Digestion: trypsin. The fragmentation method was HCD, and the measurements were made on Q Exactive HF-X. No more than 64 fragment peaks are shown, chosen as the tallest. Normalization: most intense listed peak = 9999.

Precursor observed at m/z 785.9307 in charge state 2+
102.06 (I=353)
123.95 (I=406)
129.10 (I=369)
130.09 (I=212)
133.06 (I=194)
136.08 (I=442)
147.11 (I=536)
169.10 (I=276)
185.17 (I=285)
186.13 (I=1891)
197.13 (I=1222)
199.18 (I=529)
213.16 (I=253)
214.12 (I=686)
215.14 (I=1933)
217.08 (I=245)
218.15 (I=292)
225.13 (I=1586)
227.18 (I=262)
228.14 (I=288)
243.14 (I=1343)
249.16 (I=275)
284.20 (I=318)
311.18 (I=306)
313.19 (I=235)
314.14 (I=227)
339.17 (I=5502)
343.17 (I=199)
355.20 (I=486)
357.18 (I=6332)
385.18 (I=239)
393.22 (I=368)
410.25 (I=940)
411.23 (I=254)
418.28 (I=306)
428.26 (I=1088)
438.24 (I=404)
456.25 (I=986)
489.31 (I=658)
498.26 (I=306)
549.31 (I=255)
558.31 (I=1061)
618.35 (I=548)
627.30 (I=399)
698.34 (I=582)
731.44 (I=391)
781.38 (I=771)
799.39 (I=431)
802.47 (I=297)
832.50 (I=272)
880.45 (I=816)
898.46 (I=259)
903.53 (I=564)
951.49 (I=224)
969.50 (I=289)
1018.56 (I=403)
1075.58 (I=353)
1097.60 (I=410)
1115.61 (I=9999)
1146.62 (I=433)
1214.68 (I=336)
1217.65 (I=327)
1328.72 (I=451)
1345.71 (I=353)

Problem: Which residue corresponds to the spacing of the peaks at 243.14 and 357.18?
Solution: Observed difference: 114.04. Matching residue: asparagine (N). Residue mass: 114.04.

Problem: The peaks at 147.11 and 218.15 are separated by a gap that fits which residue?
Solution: The gap is 71.04, which matches alanine (A), residue mass 71.04.

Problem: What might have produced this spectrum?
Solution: EINVPDTALEATVAK
Est. probability: 99%

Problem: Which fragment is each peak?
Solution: 147.11 = y1, 218.15 = y2, 489.31 = y5, 618.35 = y6, 731.44 = y7, 802.47 = y8, 903.53 = y9, 1018.56 = y10, 1115.61 = y11, 558.31 = y11(2+), 1214.68 = y12, 1328.72 = y13, 243.14 = b2, 357.18 = b3, 456.25 = b4, 129.10 = y1-H2O, 130.09 = y1-NH3, 1097.60 = y11-H2O, 549.31 = y11-H2O(2+), 225.13 = b2-H2O, 339.17 = b3-H2O, 438.24 = b4-H2O, 102.06 = a1, 215.14 = a2, 428.26 = a4, 186.13 = internal NV-CO, 197.13 = internal VP, 214.12 = internal NV, 217.08 = internal DT, 228.14 = internal IN, 311.18 = internal NVP, 314.14 = internal PDT, 385.18 = internal PDTA, 498.26 = internal PDTAL, 627.30 = internal PDTALE
Looks chimeric with: ILGAAADQGATLTEIK/2 at m/z 786.44, with 227.18 = b2, 284.20 = b3, 1075.58 = y10, 1146.62 = y11, 1217.65 = y12, 1345.71 = y14